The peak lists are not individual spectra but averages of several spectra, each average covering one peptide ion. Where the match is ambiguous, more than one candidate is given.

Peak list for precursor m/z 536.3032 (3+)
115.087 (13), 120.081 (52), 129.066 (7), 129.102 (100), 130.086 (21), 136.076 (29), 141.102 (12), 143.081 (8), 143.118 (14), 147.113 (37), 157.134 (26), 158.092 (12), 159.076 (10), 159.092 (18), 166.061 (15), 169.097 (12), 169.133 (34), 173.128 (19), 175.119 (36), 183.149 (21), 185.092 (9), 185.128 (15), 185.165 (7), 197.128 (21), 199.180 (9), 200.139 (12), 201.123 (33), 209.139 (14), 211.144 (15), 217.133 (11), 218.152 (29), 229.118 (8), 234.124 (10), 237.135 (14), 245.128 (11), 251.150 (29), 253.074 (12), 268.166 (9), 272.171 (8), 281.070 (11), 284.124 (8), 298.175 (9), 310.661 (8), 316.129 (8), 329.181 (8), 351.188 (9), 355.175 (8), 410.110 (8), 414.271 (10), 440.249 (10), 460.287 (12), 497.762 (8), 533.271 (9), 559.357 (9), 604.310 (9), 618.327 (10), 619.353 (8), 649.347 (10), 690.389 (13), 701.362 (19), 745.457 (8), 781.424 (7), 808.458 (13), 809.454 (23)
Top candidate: LPVASGAHVVDFPVAK
Probability: 90%
Chemical formula: C75H119N19O20; Share of listed intensity explained: 34%; Bond coverage: 5 of 15
Marked peaks:
120.081 immonium F
129.102 y(1)-H2O
130.086 y(1)-NH3
147.113 y(1)
183.149 a(2)
200.139 y(2)-H2O
201.123 y(2)-NH3
211.144 b(2)
218.152 y(2)
268.166 int. PVA
414.271 y(4)
649.347 y(13)++

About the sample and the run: The sample was taken from Escherichia coli. How were the ions fragmented? By HCD.